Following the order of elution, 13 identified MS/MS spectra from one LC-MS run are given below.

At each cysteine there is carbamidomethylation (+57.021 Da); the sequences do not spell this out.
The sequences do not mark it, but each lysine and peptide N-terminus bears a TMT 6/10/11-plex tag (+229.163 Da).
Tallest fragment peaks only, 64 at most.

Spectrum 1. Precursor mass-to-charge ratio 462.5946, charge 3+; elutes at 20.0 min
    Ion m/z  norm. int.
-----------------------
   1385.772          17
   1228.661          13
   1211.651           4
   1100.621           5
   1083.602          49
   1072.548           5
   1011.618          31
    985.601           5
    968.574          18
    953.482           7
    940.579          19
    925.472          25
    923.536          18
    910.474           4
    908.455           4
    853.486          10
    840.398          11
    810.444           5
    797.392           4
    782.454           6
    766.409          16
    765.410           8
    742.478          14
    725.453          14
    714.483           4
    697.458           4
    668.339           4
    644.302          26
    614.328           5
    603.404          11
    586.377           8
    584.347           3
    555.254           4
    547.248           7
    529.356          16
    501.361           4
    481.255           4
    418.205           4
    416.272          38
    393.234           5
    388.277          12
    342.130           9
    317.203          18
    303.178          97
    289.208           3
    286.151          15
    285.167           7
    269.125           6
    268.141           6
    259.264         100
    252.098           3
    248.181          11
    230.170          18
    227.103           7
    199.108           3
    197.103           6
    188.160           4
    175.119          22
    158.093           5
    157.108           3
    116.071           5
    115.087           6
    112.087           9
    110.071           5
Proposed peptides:
#1 SVIGRPEDQR: 99%
Modified residues: only the fixed ones | Molecular formula: C55[13C]4H101N18[15N]O19 | Precursor mass error: -0.4 ppm | Source protein: Large ribosomal subunit protein uL30 (rpmD, P19947) | Residues the ladder does not order: none
Fragment assignments: 112.087 imm R-NH3, 157.108 y1-H2O+, 158.093 y1-NH3+, 175.119 y1+, 199.108 internal PE-CO, 227.103 internal PE, 230.170 cleaved tag, 285.167 y2-H2O+, 286.151 y2-NH3+, 289.208 a1+, 303.178 y2+, 317.203 b1+, 342.130 internal PED, 388.277 a2+, 416.272 b2+, 418.205 y3+, 501.361 a3+, 529.356 b3+, 547.248 y4+, 586.377 b4+, 644.302 y5+, 714.483 a5+, 725.453 b5-NH3+, 742.478 b5+, 840.398 y7-NH3+, 940.579 a7+, 953.482 y8-NH3+, 968.574 b7+, 1083.602 b8+, 1211.651 b9+, 1385.772 precursor+

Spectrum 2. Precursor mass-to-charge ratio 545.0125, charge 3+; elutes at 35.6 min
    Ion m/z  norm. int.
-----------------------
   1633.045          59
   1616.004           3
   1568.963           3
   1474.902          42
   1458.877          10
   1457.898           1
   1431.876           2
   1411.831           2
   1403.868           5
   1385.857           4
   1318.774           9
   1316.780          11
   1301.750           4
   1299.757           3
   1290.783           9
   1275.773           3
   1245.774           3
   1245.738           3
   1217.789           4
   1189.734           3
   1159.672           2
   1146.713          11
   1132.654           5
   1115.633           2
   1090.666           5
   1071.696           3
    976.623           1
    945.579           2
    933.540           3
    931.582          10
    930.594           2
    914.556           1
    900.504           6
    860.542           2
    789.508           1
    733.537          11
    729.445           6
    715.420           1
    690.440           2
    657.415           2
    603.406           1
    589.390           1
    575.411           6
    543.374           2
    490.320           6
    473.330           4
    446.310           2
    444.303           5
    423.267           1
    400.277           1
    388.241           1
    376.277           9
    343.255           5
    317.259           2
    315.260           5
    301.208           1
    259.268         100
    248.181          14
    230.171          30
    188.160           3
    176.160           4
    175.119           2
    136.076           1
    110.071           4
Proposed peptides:
#1 ITVNQDKK: 90%
Modified residues: only the fixed ones | Molecular formula: C64[13C]12H132N15[15N]3O20 | Precursor mass error: -1.4 ppm | Source protein: Uncharacterized FAD-linked oxidoreductase YgaK (ygaK, Q796Y5) | Residues the ladder does not order: Q5-D6
Fragment assignments: 230.171 cleaved tag, 315.260 a1+, 343.255 b1+, 376.277 y1+, 444.303 b2+, 543.374 b3+, 657.415 b4+, 733.537 y2+, 900.504 b6+, 976.623 y4+, 1090.666 y5+, 1189.734 y6+, 1290.783 y7+

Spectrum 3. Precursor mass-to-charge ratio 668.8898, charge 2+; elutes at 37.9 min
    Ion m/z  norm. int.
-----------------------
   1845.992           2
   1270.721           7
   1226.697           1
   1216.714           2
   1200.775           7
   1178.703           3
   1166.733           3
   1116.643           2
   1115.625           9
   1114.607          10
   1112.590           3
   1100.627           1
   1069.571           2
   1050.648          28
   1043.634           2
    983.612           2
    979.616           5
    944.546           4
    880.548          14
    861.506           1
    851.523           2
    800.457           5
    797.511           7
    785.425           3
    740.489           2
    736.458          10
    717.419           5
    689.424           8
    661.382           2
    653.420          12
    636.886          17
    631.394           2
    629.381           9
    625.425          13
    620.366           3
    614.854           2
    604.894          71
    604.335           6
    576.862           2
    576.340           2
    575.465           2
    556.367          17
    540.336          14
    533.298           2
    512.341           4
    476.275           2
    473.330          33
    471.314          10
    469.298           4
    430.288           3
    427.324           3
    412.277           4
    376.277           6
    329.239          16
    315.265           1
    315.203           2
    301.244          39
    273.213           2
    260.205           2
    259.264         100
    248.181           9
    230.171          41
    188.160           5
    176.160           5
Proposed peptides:
#1 VM[Oxidation]GAIM[Oxidation]PK: 99%
Modified residues: oxidation on M2 and oxidation on M6 | Molecular formula: C53[13C]8H107N11[15N]2O15S2 | Precursor mass error: -0.7 ppm | Source protein: Uncharacterized protein YqeY (yqeY, P54464) | Residues the ladder does not order: none
Fragment assignments: 230.171 cleaved tag, 301.244 a1+, 329.239 b1+, 376.277 y1+, 412.277 b2-CH4SO+, 469.298 b3-CH4SO+, 473.330 y2+, 476.275 b2+, 533.298 b3+, 540.336 b4-CH4SO+, 556.367 y3-CH4SO+, 576.340 a4+, 604.335 b4+, 620.366 y3+, 653.420 b5-CH4SO+, 689.424 a5+, 717.419 b5+, 740.489 y5-CH4SO+, 797.511 y6-CH4SO+, 800.457 b6-CH4SO+, 861.506 y6+, 944.546 y7-CH4SO+

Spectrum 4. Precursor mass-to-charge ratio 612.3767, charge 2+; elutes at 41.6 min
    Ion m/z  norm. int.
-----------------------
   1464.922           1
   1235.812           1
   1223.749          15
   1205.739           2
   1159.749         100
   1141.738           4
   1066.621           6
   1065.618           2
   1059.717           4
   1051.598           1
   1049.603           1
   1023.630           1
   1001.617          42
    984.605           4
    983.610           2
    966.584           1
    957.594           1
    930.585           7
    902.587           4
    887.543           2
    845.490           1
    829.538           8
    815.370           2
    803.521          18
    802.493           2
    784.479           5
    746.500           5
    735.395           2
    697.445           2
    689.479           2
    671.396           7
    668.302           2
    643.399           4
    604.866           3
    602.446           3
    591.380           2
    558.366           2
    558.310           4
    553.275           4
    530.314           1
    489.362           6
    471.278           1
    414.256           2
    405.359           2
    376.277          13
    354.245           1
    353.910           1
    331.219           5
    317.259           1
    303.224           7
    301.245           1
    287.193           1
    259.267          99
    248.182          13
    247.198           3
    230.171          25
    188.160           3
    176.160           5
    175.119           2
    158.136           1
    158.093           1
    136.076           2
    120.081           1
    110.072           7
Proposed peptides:
#1 TM[Oxidation]GSLLK: 90%
Modified residues: oxidation on M2 | Molecular formula: C48[13C]8H100N10[15N]2O15S | Precursor mass error: +2.3 ppm | Source protein: Uncharacterized MFS-type transporter YdgK (ydgK, P96709) | Residues the ladder does not order: none
Fragment assignments: 230.171 cleaved tag, 303.224 a1+, 331.219 b1+, 376.277 y1+, 414.256 b2-CH4SO+, 471.278 b3-CH4SO+, 489.362 y2+, 558.310 b4-CH4SO+, 602.446 y3+, 671.396 b5-CH4SO+, 689.479 y4+, 735.395 b5+, 746.500 y5+, 784.479 b6-CH4SO+, 829.538 y6-CH4SO+, 1223.749 precursor+

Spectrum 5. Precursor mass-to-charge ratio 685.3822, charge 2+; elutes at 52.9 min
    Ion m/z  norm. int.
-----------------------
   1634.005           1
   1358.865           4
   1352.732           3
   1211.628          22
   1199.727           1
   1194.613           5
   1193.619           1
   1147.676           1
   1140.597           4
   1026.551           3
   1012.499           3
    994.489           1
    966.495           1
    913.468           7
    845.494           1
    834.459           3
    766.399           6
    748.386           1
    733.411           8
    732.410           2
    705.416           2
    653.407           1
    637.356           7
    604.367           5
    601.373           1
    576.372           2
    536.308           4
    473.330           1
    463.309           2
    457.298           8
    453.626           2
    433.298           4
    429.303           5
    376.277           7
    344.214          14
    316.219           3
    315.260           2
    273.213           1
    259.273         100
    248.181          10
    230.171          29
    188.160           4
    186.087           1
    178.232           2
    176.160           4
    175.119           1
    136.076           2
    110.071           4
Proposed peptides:
#1 NLFETCK: 99%
Modified residues: only the fixed ones | Molecular formula: C55[13C]8H102N12[15N]2O17S | Precursor mass error: +1.6 ppm | Source protein: Succinate--CoA ligase [ADP-forming] subunit alpha (sucD, P80865) | Residues the ladder does not order: none
Fragment assignments: 230.171 cleaved tag, 316.219 a1+, 344.214 b1+, 376.277 y1+, 429.303 a2+, 457.298 b2+, 536.308 y2+, 576.372 a3+, 604.367 b3+, 637.356 y3+, 705.416 a4+, 733.411 b4+, 748.386 y4-H2O+, 766.399 y4+, 834.459 b5+, 913.468 y5+, 966.495 a6+, 994.489 b6+, 1026.551 y6+

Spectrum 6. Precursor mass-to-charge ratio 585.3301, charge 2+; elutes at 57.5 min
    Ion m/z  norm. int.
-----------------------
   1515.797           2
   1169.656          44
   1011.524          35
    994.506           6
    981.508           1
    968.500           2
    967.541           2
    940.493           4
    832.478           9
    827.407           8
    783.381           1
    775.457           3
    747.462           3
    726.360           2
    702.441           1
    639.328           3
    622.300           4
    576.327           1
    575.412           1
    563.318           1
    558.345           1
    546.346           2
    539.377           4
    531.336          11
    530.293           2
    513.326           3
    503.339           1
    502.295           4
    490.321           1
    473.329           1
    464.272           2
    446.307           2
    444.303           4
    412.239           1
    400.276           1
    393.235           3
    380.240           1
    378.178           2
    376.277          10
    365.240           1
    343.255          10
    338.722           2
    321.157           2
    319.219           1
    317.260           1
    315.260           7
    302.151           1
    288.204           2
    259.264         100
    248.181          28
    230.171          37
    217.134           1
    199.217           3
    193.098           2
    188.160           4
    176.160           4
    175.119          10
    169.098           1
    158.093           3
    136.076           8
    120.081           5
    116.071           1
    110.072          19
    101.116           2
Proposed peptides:
#1 LTSPFGYR: 99%
Modified residues: only the fixed ones | Molecular formula: C52[13C]4H85N12[15N]O14 | Precursor mass error: +1.1 ppm | Source protein: Tyrosine recombinase XerD (xerD, P46352) | Residues the ladder does not order: P4-F5
Fragment assignments: 120.081 imm F, 136.076 imm Y, 158.093 y1-NH3+, 175.119 y1+, 230.171 cleaved tag, 302.151 internal PFG, 315.260 a1+, 321.157 y2-NH3+, 343.255 b1+, 378.178 y3-NH3+, 444.303 b2+, 503.339 a3+, 513.326 b3-H2O+, 531.336 b3+, 576.327 precursor-H2O++, 622.300 y5-NH3+, 639.328 y5+, 726.360 y6+, 747.462 a5+, 775.457 b5+, 827.407 y7+, 832.478 b6+, 1169.656 precursor+

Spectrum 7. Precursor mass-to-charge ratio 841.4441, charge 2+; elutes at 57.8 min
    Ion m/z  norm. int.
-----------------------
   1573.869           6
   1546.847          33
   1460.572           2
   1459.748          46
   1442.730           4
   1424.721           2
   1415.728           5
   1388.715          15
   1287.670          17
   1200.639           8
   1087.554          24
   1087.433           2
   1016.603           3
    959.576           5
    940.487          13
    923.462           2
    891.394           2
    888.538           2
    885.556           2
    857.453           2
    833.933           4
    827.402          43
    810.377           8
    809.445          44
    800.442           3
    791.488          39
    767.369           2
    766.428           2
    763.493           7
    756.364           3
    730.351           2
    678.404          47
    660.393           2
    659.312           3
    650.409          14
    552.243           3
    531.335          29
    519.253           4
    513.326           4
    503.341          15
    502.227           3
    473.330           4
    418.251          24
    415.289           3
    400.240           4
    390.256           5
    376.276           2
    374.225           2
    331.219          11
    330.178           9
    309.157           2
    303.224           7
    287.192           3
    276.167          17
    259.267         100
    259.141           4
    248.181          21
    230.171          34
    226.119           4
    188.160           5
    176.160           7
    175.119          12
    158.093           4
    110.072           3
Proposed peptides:
#1 TSIFLPAGM[Oxidation]NETR: 99%
Modified residues: oxidation on M9 | Molecular formula: C70[13C]4H121N18[15N]O23S | Precursor mass error: +1.7 ppm | Source protein: Penicillin-binding protein 4* (pbpE, P32959) | Residues the ladder does not order: N10-E11
Fragment assignments: 158.093 y1-NH3+, 175.119 y1+, 226.119 internal PAG, 230.171 cleaved tag, 259.141 y2-NH3+, 276.167 y2+, 303.224 a1+, 331.219 b1+, 390.256 a2+, 400.240 b2-H2O+, 418.251 b2+, 502.227 y4-NH3+, 503.341 a3+, 513.326 b3-H2O+, 519.253 y4+, 531.335 b3+, 650.409 a4+, 659.312 y6-CH4SO+, 660.393 b4-H2O+, 678.404 b4+, 730.351 y7-CH4SO+, 763.493 a5+, 791.488 b5+, 809.445 precursor-CH4SO++, 827.402 y8-CH4SO+, 888.538 b6+, 891.394 y8+, 940.487 y9-CH4SO+, 959.576 b7+, 1016.603 b8+, 1087.554 y10-CH4SO+, 1200.639 y11-CH4SO+, 1287.670 y12-CH4SO+, 1388.715 b11-H2O+

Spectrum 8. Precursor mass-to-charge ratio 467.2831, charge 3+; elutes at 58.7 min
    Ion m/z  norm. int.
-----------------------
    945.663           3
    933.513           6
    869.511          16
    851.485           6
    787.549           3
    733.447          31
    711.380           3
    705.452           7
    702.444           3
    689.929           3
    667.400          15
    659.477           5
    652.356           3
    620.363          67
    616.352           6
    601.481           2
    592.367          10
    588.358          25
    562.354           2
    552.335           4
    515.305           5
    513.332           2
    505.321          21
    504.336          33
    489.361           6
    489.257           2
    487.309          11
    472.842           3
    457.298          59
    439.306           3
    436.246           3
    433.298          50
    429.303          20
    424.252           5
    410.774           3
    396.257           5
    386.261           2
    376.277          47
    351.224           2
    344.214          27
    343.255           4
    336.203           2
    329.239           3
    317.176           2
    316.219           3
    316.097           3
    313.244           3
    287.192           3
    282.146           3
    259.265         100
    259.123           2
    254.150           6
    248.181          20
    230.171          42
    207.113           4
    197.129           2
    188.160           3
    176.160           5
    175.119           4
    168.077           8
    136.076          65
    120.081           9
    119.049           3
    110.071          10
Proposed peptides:
#1 NIYLYAGK: 99%
Modified residues: only the fixed ones | Molecular formula: C61[13C]8H108N12[15N]2O16 | Precursor mass error: -0.2 ppm | Source protein: Serine/threonine-protein kinase RsbT (rsbT, P42411) | Residues the ladder does not order: none
Fragment assignments: 136.076 imm Y, 230.171 cleaved tag, 316.219 a1+, 344.214 b1+, 376.277 y1+, 429.303 a2+, 433.298 y2+, 457.298 b2+, 487.309 y3-NH3+, 504.336 y3+, 592.367 a3+, 620.363 b3+, 667.400 y4+, 705.452 a4+, 733.447 b4+

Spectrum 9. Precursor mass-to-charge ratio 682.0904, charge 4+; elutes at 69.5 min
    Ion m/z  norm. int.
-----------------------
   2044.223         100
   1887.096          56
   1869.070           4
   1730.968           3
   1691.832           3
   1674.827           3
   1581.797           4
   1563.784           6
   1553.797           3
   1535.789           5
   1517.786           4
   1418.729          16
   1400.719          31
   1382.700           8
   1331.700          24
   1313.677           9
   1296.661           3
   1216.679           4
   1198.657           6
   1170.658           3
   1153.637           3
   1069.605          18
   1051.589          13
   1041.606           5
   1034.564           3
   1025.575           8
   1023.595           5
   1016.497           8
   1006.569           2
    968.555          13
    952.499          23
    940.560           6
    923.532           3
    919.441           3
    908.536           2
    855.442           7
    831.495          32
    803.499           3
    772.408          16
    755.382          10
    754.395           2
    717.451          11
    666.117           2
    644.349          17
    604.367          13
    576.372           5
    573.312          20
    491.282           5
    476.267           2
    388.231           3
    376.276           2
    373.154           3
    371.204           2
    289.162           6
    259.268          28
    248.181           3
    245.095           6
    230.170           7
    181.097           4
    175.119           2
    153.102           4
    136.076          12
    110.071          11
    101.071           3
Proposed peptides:
#1 GFGILNHTFDSYQPM[Oxidation]QAGQVGGR: 99%
Modified residues: oxidation on M15 | Molecular formula: C117[13C]4H182N33[15N]O36S | Precursor mass error: +1.6 ppm | Source protein: Large ribosomal subunit assembly factor BipA (bipA, O07631) | Residues the ladder does not order: G1-G3, G18-Q19
Fragment assignments: 101.071 imm Q, 110.071 imm H, 136.076 imm Y, 175.119 y1+, 230.170 cleaved tag, 245.095 internal PM[Oxidation], 289.162 y3+, 371.204 y4-NH3+, 373.154 internal QPM[Oxidation], 388.231 y4+, 476.267 b7-NH3++, 491.282 b3+, 573.312 y6+, 576.372 a4+, 604.367 b4+, 644.349 y7+, 717.451 b5+, 755.382 y8-NH3+, 772.408 y8+, 803.499 a6+, 831.495 b6+, 855.442 y9-CH4SO+, 919.441 y9+, 940.560 a7+, 952.499 y10-CH4SO+, 968.555 b7+, 1016.497 y10+, 1041.606 a8+, 1051.589 b8-H2O+, 1069.605 b8+, 1198.657 b9-H2O+, 1216.679 b9+, 1313.677 b10-H2O+, 1331.700 b10+, 1400.719 b11-H2O+, 1418.729 b11+, 1553.797 a12+, 1563.784 b12-H2O+, 1581.797 b12+, 1691.832 b13-H2O+

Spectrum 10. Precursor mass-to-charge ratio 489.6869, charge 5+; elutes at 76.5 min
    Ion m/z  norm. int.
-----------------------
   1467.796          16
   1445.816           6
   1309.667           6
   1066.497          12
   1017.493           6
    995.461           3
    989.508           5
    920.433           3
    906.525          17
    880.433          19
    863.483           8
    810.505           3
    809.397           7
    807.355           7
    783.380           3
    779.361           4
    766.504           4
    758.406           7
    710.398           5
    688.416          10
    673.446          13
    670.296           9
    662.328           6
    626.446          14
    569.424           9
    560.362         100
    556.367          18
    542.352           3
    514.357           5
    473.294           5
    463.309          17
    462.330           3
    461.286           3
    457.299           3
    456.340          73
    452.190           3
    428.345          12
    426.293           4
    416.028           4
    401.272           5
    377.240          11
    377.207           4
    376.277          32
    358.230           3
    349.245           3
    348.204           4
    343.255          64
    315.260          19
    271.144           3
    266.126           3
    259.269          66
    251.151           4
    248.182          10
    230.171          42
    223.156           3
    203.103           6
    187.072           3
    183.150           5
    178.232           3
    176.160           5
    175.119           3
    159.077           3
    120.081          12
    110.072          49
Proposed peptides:
#1 LIIGEPLHQADFAHLPSK: 99%
Modified residues: only the fixed ones | Molecular formula: C108[13C]8H184N26[15N]2O29 | Precursor mass error: -0.5 ppm | Source protein: 1-acyl-sn-glycerol-3-phosphate acyltransferase (plsC, O07584) | Residues the ladder does not order: E5-A13
Fragment assignments: 110.072 imm H, 120.081 imm F, 159.077 internal GE-CO, 187.072 internal GE, 223.156 y2-H2O++, 230.171 cleaved tag, 251.151 internal LH, 266.126 internal HQ, 315.260 a1+, 343.255 b1+, 348.204 internal PLH, 376.277 y1+, 428.345 a2+, 452.190 internal HQAD, 456.340 b2+, 463.309 y2+, 542.352 y3-H2O+, 560.362 y3+, 569.424 b3+, 626.446 b4+, 662.328 internal PLHQAD, 673.446 y4+, 810.505 y5+

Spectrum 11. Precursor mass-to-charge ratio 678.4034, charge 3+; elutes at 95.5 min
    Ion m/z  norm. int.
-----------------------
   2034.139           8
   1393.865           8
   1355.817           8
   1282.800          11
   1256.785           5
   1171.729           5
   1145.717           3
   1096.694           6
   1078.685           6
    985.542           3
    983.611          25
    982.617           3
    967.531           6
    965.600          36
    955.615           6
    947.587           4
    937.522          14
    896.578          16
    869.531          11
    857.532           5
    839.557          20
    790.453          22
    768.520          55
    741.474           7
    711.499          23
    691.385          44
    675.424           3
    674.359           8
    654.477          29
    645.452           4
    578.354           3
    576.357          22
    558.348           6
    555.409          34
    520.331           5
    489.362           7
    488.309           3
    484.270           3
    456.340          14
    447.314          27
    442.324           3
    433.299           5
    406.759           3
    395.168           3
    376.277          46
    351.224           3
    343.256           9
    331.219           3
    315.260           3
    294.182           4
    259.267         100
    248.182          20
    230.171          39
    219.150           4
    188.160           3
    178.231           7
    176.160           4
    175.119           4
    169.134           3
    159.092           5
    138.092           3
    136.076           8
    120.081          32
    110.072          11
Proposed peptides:
#1 LLVVGGAGSLFVDEAK: 99%
Modified residues: only the fixed ones | Molecular formula: C88[13C]8H159N19[15N]2O26 | Precursor mass error: -4.4 ppm | Source protein: Uncharacterized protein YwnB (ywnB, P71037) | Residues the ladder does not order: none
Fragment assignments: 120.081 imm F, 230.171 cleaved tag, 315.260 a1+, 343.256 b1+, 376.277 y1+, 447.314 y2+, 456.340 b2+, 555.409 b3+, 558.348 y3-H2O+, 576.357 y3+, 654.477 b4+, 674.359 y4-NH3+, 691.385 y4+, 711.499 b5+, 768.520 b6+, 790.453 y5+, 839.557 b7+, 896.578 b8+, 937.522 y6+, 955.615 a9+, 965.600 b9-H2O+, 983.611 b9+, 1078.685 b10-H2O+, 1096.694 b10+

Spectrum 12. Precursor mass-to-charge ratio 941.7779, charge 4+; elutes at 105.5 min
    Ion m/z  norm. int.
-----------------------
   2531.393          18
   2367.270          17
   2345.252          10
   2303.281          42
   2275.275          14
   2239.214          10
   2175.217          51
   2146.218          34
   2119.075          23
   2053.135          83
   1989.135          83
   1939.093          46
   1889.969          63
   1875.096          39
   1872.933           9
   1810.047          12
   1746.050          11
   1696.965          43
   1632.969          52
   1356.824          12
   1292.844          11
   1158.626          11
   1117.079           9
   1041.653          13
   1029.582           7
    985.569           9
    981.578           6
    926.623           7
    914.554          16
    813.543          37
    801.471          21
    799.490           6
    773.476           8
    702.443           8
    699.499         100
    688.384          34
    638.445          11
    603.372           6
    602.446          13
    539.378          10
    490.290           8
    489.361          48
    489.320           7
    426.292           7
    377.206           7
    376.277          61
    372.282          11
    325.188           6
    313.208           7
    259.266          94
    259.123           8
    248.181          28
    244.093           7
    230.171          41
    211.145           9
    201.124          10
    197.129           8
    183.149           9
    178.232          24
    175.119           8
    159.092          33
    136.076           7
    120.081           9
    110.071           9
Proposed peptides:
#1 M[Oxidation]IIVSGQLLRPQDIENWQIDQDLNPLLK: 99%
Modified residues: oxidation on M1 | Molecular formula: C163[13C]8H281N41[15N]2O49S | Precursor mass error: +2.0 ppm | Source protein: Protein-glutamine gamma-glutamyltransferase (tgl, P40746) | Residues the ladder does not order: S5-R10, P11-D13, I19-Q21
Fragment assignments: 159.092 imm W, 230.171 cleaved tag, 325.188 internal LNP, 376.277 y1+, 377.206 b1+, 426.292 b2-CH4SO+, 489.361 y2+, 490.290 b2+, 539.378 b3-CH4SO+, 602.446 y3+, 603.372 b3+, 638.445 b4-CH4SO+, 699.499 y4+, 702.443 b4+, 813.543 y5+, 926.623 y6+, 1041.653 y7+, 1356.824 b10+, 1632.969 b13-CH4SO+, 1696.965 b13+, 1746.050 b14-CH4SO+, 1810.047 b14+, 1875.096 b15-CH4SO+, 1939.093 b15+, 1989.135 b16-CH4SO+, 2053.135 b16+, 2175.217 b17-CH4SO+, 2239.214 b17+, 2303.281 b18-CH4SO+, 2367.270 b18+, 2531.393 b20-CH4SO+

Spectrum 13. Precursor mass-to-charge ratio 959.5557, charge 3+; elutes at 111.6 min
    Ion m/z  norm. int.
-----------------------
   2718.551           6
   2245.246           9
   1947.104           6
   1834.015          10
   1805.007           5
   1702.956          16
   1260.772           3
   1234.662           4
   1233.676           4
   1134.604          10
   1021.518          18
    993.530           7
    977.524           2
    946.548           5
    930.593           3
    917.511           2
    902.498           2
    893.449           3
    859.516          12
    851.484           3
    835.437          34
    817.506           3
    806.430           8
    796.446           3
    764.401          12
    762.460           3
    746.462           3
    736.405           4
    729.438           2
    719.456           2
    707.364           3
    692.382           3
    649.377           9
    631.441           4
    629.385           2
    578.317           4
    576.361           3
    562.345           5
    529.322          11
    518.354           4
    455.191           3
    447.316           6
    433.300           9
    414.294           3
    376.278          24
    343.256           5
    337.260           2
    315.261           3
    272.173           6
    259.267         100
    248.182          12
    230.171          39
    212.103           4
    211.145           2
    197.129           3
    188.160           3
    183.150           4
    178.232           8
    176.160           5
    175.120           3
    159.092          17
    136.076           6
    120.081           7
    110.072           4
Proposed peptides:
#1 LADYNIGEEKLELIADIAAK: 99%
Modified residues: only the fixed ones | Molecular formula: C122[13C]12H221N26[15N]3O39 | Precursor mass error: -2.2 ppm | Source protein: Probable NADH-dependent butanol dehydrogenase 2 (yugK, O05240) | Residues the ladder does not order: I6-K10, L11-E12
Fragment assignments: 136.076 imm Y, 230.171 cleaved tag, 315.261 a1+, 343.256 b1+, 376.278 y1+, 414.294 b2+, 447.316 y2+, 518.354 y3+, 529.322 b3+, 631.441 y4+, 692.382 b4+, 729.438 y5-NH3+, 746.462 y5+, 796.446 b10++, 806.430 b5+, 817.506 y6+, 902.498 b6-NH3+, 917.511 b12++, 930.593 y7+, 1834.015 b12+, 1947.104 b13+

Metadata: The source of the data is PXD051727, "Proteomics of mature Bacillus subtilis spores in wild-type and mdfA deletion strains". Material from Bacillus subtilis PY79 was analysed. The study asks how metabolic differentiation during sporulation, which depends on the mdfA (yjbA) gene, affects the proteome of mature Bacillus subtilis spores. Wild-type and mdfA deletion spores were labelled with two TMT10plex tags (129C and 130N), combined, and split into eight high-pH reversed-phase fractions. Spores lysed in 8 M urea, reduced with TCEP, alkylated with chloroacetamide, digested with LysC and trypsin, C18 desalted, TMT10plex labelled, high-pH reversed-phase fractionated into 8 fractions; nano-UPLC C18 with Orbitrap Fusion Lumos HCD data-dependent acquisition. Experimental condition: strain: PY79; material: mature spores; extract: high pH reversed-phase peptide fraction; fraction: 6. The digest was prepared with trypsin.